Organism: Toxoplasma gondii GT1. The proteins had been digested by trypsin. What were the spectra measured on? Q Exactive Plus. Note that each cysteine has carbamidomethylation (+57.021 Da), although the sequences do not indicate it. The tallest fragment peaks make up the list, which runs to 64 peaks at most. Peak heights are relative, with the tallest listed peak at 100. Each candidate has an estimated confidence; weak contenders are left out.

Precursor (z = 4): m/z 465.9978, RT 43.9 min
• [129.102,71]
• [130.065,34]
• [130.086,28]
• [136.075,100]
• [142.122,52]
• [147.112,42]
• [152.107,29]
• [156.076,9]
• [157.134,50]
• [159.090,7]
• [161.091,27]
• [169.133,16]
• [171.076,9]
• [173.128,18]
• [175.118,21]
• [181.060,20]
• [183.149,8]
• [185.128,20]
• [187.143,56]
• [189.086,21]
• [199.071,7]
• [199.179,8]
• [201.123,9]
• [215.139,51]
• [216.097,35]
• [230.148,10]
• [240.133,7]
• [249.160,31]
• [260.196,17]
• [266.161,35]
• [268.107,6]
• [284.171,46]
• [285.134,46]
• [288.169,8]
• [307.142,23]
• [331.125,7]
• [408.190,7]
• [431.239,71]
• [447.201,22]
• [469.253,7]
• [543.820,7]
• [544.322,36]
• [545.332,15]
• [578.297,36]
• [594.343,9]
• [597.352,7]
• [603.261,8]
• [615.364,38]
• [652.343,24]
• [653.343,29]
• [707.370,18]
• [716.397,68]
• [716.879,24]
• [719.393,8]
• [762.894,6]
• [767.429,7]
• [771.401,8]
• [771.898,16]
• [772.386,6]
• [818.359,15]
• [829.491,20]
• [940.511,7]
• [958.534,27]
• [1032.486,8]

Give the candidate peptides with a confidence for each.
LTSQDETKELTAIFHK [secure, 99%]

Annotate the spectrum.
147.11  y1
284.17  y2
431.24  y3
544.32  y4
615.36  y5
829.49  y7
958.53  y8
543.82  y9^2
594.34  y10^2
215.14  b2
1032.49  b9
129.10  y1-H2O
130.09  y1-NH3
266.16  y2-H2O
771.40  y13-H2O^2
771.90  y13-NH3^2
187.14  a2
331.13  int SQD
469.25  int AIFH

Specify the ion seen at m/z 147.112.
It is y1 at m/z 147.112: the last residue (K), charge 1+.

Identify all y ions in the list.
y1, y2, y3, y4, y5, y7, y8, y9 and y10.